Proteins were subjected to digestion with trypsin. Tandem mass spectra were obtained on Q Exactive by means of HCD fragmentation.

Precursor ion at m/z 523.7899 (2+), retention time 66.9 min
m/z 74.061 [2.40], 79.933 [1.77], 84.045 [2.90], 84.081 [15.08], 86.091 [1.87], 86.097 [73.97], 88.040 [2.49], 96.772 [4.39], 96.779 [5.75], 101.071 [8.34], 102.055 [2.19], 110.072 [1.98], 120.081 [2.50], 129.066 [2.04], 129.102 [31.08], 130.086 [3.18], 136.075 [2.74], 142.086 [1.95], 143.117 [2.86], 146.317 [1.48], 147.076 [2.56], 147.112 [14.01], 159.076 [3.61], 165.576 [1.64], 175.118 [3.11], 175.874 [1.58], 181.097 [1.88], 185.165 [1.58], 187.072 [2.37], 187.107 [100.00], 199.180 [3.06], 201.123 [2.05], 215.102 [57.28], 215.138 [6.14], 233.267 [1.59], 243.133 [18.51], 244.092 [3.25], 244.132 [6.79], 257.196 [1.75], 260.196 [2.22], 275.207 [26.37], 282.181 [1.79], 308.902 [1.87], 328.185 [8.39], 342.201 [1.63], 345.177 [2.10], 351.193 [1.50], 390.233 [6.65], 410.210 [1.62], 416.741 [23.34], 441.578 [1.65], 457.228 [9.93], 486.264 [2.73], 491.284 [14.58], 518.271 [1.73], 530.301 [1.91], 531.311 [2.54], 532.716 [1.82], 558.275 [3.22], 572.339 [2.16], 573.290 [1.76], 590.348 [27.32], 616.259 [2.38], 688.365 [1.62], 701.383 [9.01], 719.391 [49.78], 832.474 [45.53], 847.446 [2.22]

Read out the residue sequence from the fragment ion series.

With m/z 523.7899 and charge 2+, the precursor has a neutral mass of 1045.565 Da.

y series, reading in from the C-terminus, initial value water plus a proton (19.018):
y1 147.112: +128.094 = K
y2 275.207: +128.095 = K
y3 390.233: +115.026 = D
y4 491.284: +101.051 = T
y5 590.348: +99.064 = V
y6 719.391: +129.043 = E
y7 832.474: +113.083 = L/I
Mass difference, last y ion to MH+: 214.10 = tentatively D + V, order unknown

b series, read from the N-terminus, beginning at a proton (1.007):
b2 215.102: +214.095 = tentatively D + V, order unknown
b3 328.185: +113.083 = L/I
b4 457.228: +129.043 = E

Together the steps give {214.095}LEVTDKK, with each open stretch written as its mass. Read L as L or I.

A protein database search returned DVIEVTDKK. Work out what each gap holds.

Gap 214.095 -> DV (214.095)
The whole peptide comes to 1045.566 Da, against 1045.565 measured.

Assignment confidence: 0.99
Peaks accounted for:
m/z 147.112: y1
m/z 275.207: y2
m/z 390.233: y3
m/z 491.284: y4
m/z 590.348: y5
m/z 719.391: y6
m/z 832.474: y7
m/z 416.741: y7++
m/z 215.102: b2
m/z 328.185: b3
m/z 457.228: b4
m/z 129.102: y1-H2O
m/z 130.086: y1-NH3
m/z 257.196: y2-H2O
m/z 572.339: y5-H2O
m/z 701.383: y6-H2O
m/z 351.193: y6-H2O++
m/z 88.040: a1
m/z 187.107: a2
m/z 201.123: int. VT
m/z 215.138: int. IE-CO
m/z 243.133: int. IE
m/z 342.201: int. VIE
m/z 345.177: int. TDK
m/z 74.061: imm T
m/z 84.045: imm E-H2O
m/z 84.081: imm K-NH3
m/z 86.097: imm L/I
m/z 102.055: imm E